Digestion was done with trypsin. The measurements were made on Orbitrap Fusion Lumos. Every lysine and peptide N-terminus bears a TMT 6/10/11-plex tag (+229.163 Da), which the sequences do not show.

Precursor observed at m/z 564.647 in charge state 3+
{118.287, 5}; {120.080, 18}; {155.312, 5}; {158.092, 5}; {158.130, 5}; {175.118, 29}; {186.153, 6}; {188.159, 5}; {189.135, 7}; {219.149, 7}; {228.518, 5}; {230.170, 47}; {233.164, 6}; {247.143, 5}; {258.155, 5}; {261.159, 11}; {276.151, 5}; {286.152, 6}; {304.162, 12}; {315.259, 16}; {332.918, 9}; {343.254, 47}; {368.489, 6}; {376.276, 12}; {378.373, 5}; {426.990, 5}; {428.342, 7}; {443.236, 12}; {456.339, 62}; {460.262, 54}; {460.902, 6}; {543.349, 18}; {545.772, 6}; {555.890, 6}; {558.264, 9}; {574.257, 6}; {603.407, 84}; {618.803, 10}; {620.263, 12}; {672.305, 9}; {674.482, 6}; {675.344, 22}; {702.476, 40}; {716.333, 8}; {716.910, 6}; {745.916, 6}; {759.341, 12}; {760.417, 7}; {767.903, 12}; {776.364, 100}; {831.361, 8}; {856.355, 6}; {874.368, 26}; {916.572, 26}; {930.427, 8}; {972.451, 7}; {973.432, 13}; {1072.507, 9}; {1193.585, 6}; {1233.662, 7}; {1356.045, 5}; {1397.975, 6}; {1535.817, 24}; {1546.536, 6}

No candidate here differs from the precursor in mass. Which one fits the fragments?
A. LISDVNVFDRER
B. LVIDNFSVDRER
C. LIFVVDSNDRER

Result: C, LIFVVDSNDRER. b and y ions with a match: 7 for A, 5 for B and 11 for C.

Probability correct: 99%
Fragment ions:
y1 +R: 175.12
y2 +E: 304.16
y3 +R: 460.26
y6 +SND: 776.36
y10++: 618.80
y11++ +I: 675.34
b1 +L: 343.25
b2 +I: 456.34
b3 +F: 603.41
b4 +V: 702.48
b6 +VD: 916.57
y1-NH3: 158.09
y2-H2O: 286.15
y3-NH3: 443.24
y4-NH3: 558.26
y5-NH3: 672.31
y6-NH3: 759.34
y7-NH3: 874.37
y8-H2O: 972.45
y8-NH3: 973.43
y9-NH3: 1072.51
a1: 315.26
a2: 428.34
a4: 674.48
internal-FV-CO: 219.15
internal-IF-CO: 233.16
internal-FV: 247.14
internal-IF: 261.16
immonium F: 120.08
intact tag: 230.17